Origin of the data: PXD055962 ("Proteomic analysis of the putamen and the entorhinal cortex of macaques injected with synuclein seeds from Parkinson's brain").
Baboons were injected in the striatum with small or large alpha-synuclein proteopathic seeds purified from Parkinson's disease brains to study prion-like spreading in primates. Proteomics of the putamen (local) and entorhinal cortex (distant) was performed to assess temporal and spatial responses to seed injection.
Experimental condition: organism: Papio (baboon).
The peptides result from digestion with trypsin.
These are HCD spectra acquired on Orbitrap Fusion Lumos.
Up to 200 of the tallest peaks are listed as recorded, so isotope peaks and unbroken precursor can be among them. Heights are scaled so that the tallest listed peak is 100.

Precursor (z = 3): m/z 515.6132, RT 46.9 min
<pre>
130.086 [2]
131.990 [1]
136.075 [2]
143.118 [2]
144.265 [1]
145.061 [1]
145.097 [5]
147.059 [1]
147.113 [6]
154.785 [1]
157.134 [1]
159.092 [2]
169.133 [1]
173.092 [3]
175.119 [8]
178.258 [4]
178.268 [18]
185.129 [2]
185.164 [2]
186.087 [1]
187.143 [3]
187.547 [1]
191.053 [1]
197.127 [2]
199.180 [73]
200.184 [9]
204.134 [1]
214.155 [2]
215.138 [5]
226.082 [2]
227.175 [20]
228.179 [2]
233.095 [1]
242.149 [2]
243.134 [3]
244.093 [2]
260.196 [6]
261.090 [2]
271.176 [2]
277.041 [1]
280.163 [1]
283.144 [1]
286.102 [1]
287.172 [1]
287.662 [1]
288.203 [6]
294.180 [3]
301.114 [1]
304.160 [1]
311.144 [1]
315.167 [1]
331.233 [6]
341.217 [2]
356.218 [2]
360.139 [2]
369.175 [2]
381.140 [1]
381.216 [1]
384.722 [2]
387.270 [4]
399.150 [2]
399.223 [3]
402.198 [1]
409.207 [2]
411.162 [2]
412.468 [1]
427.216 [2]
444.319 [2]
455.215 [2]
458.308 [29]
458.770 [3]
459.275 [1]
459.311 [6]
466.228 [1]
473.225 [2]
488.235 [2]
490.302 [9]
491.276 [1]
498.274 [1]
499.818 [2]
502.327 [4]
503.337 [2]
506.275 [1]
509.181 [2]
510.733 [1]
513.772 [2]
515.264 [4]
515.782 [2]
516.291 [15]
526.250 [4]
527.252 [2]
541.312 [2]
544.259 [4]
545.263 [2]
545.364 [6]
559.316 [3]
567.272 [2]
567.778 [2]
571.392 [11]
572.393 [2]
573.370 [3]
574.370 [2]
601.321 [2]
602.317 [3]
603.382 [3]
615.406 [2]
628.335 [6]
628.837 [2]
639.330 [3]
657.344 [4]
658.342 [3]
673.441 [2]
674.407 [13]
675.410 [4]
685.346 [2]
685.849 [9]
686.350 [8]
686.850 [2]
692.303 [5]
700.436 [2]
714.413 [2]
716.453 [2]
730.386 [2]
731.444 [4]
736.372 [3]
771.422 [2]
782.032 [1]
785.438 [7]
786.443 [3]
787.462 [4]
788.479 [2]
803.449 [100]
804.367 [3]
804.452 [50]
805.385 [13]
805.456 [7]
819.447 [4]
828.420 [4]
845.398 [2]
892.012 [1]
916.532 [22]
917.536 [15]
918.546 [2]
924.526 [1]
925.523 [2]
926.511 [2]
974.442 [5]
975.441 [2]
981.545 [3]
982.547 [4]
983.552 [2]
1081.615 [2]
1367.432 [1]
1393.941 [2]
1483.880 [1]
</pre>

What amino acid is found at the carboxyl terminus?
Arginine, R.

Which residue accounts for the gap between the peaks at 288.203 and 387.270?
That is a gap of 99.067, so it matches valine (V) (residue mass 99.068).

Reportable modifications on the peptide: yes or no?
No, none to report.

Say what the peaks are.
175.119: y1
288.203: y2
387.270: y3
458.308: y4
571.392: y5
700.436: y6
315.167: b3
402.198: b4
602.317: b6
845.398: b8
974.442: b9
271.176: y2-NH3
287.172: a3
459.311: y4 isotope
572.393: y5 isotope
975.441: b9 isotope

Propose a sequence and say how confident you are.
GKESSIENEIAVLR
Match confidence: 99%
Likely also present: IIEETLALK [z=2] - y1 147.113, b2 227.175, y2 260.196, y3 331.233, b3 356.218, y4 444.319, y5 545.364, y6 674.407, y7 803.449, y8 916.532